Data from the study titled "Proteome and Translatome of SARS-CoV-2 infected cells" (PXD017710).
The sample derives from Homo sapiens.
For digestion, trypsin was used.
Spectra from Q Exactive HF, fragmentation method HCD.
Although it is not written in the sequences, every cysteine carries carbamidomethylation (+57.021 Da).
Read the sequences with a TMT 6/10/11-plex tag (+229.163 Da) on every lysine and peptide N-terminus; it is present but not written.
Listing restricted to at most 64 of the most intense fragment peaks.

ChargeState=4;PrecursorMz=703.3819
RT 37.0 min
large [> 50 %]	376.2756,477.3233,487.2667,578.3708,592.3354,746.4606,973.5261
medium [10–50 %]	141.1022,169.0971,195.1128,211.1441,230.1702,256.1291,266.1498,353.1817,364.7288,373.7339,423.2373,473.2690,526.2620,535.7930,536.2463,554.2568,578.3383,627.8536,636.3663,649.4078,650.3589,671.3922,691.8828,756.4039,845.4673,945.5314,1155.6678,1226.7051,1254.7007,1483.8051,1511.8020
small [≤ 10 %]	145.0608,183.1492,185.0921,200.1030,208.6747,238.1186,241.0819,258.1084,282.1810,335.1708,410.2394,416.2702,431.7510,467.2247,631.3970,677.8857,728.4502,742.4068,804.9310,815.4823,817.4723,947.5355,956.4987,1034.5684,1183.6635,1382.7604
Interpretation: RATASEQPLAQEPPASGGSPATTK
Confidence: 99%
PTMs: only the fixed ones
Calculated monoisotopic mass: 2809.4976 Da
Mass error: +0.3 ppm
Explained intensity: 88%
Bonds covered: 15 of 23
Protein's organism: Homo sapiens
Fragment ions: 141.1022 internal-PA-CO | 145.0608 internal-SG | 169.0971 internal-PA | 183.1492 internal-PL-CO | 185.0921 internal-SP | 195.1128 internal-PP | 200.1030 internal-AQ | 211.1441 internal-PL | 230.1702 cleaved tag | 238.1186 internal-PAS-H2O | 256.1291 internal-PAS | 258.1084 internal-EQ | 266.1498 internal-PPA | 282.1810 internal-PLA | 353.1817 internal-PPAS | 364.7288 y5-H2O++ | 373.7339 y5++ | 376.2756 y1 | 410.2394 internal-QPLA | 423.2373 b6++ | 467.2247 internal-PPASGG | 477.3233 y2 | 487.2667 b7++ | 535.7930 b8++ | 578.3708 y3 | 592.3354 b9++ | 627.8536 b10++ | 631.3970 y4-H2O | 649.4078 y4 | 650.3589 y12++ | 691.8828 b11++ | 728.4502 y5-H2O | 746.4606 y5 | 756.4039 b12++ | 804.9310 b13++ | 815.4823 y6-H2O | 817.4723 a6 | 845.4673 b6 | 945.5314 a7 | 947.5355 y8 | 956.4987 b7-NH3 | 973.5261 b7 | 1034.5684 y9 | 1155.6678 a9 | 1183.6635 b9 | 1226.7051 a10 | 1254.7007 b10 | 1382.7604 b11 | 1483.8051 a12 | 1511.8020 b12